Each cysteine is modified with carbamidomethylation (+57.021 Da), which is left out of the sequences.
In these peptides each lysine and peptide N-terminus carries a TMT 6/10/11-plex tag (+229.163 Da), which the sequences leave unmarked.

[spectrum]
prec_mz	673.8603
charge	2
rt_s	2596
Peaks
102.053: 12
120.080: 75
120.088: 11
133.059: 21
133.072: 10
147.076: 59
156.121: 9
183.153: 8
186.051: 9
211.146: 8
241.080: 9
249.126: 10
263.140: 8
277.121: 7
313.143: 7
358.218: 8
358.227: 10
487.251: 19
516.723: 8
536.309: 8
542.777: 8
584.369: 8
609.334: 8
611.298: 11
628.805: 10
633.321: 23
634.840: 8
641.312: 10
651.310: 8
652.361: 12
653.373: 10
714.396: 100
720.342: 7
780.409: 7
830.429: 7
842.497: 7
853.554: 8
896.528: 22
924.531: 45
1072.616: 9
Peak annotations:
b(4) 714.396
Imm-F 120.080
y(1) 147.076
b(6) 924.531
y(5) 633.321
internal EPLF 487.251
b(1) 358.227
Candidates:
1. QNLEPLFEQ (fairly high)
Modified residues: only the fixed ones | Molecular formula: C58[13C]4H96N13[15N]O19 | Error: -1.5 ppm | Explained intensity: 51% | Residues the ladder does not order: N2-E4, P5-L6, F7-E8

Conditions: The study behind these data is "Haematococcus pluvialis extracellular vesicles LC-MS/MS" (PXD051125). Experimental condition: organism: Haematococcus pluvialis; material: extracellular vesicles from culture medium; treatment: high light (350 µmol/m2/s) and sodium acetate (45 mM) stress; extract: exosome protein extraction kit, tryptic peptides; method: TMT labelling, HPLC fractionation, LC-MS/MS. Protease used: trypsin.